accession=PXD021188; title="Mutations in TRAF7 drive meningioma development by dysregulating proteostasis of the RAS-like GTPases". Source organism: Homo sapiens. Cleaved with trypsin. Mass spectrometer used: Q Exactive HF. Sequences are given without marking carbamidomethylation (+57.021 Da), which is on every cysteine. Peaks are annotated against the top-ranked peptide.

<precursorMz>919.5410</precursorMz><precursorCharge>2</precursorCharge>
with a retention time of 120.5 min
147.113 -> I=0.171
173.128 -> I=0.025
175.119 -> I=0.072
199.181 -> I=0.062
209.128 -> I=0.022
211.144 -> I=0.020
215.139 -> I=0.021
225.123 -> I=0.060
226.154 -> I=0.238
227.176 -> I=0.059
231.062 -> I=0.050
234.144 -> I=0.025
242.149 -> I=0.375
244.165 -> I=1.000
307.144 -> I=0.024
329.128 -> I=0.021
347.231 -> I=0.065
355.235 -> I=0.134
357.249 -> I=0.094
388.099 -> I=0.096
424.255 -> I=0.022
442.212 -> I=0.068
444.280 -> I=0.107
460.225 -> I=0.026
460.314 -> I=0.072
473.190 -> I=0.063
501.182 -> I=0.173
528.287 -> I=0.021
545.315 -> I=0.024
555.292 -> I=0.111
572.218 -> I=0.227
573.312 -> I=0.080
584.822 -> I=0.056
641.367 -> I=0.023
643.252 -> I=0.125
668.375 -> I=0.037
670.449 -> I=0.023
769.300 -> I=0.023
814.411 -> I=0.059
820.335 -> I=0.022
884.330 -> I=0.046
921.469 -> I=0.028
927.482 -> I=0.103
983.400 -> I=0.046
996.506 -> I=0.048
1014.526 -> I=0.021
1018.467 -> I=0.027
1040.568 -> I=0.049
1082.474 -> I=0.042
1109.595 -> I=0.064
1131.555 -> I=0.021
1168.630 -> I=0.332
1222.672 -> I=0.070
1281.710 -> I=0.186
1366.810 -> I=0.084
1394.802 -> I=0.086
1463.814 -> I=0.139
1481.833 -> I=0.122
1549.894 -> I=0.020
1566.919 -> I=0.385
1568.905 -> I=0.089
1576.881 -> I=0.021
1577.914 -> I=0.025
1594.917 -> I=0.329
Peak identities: 147.113 y1 | 244.165 y2 | 357.249 y3 | 444.280 y4 | 670.449 y6 | 242.149 b2 | 355.235 b3 | 1168.630 b10 | 584.822 b10++ | 1281.710 b11 | 641.367 b11++ | 1394.802 b12 | 1481.833 b13 | 1594.917 b14 | 226.154 y2-H2O | 225.123 b2-NH3 | 1463.814 b13-H2O | 1366.810 a12 | 1566.919 a14 | 199.181 internal IL-CO | 211.144 internal LP | 227.176 internal IL
Possible sequences:
#1 LQILSLRDNDLISLPK (confident, 99%)
Chemical formula: C82H144N22O25
Theoretical neutral mass: 1837.0673 Da
Share of listed intensity explained: 64%
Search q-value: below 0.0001